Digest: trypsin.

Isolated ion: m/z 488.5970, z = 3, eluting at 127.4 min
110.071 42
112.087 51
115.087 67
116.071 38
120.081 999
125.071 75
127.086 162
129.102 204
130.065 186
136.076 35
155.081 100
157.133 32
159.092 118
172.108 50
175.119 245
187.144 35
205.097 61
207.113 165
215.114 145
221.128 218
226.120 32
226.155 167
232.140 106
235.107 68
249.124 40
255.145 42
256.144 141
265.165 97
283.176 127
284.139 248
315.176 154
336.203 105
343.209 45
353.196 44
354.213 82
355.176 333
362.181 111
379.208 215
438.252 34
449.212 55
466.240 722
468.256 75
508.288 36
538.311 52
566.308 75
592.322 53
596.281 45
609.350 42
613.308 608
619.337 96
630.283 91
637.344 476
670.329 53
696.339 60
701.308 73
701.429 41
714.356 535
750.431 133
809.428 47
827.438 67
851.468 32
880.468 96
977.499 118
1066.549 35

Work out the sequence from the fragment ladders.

With m/z 488.5970 and charge 3+, the precursor has a neutral mass of 1462.769 Da.

Reading from the C-terminal end, the y series starts at water plus a proton (19.018):
y1 175.119: +156.101 = R
y2 232.140: +57.021 = G
y3 379.208: +147.068 = F
y4 466.240: +87.032 = S
y5 613.308: +147.068 = F
y6 714.356: +101.048 = T
y7 827.438: +113.082 = L/I
End of the y ladder to MH+: 636.34 = an unassigned stretch

b series, N-terminal end first, starting from the mass of a proton (1.007):
b2 155.081: +154.074 = a gap that fits G + P (order open)
b3 283.176: +128.095 = K
b5 566.308: +283.132 = a gap that fits P + W (order open)
b6 637.344: +71.036 = A
b7 750.431: +113.087 = L/I
b8 851.468: +101.037 = T

So far the sequence reads <gap 154.074>K<gap 283.132>ALTFSFGR, with masses in place of the unread parts. Any L could be I.

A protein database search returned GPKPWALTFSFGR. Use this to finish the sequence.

154.074 = GP (calculated 154.074)
283.132 = PW (calculated 283.132)
Calculated mass 1462.772 Da; observed 1462.769 Da.

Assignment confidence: almost certain, 99%
Ion assignments:
120.081  Imm-F
466.240  y4
613.308  y5
714.356  y6
637.344  b6
355.176  internal PWA
284.139  internal PW
175.119  y1
221.128  internal TF-CO
379.208  y3
226.155  internal PK
207.113  internal FS-CO
127.086  a2
215.114  y2-NH3
256.144  internal PW-CO
750.431  b7
283.176  b3
159.092  Imm-W
362.181  y3-NH3
232.140  y2
155.081  b2
265.165  b3-H2O
880.468  y8-H2O
619.337  b6-H2O
566.308  b5
235.107  internal FS
827.438  y7
205.097  internal FG
696.339  y6-H2O
449.212  y4-NH3
538.311  a5
112.087  Imm-R-NH3
809.428  y7-H2O
596.281  y5-NH3
609.350  a6
249.124  internal TF
1066.549  y9-H2O
851.468  b8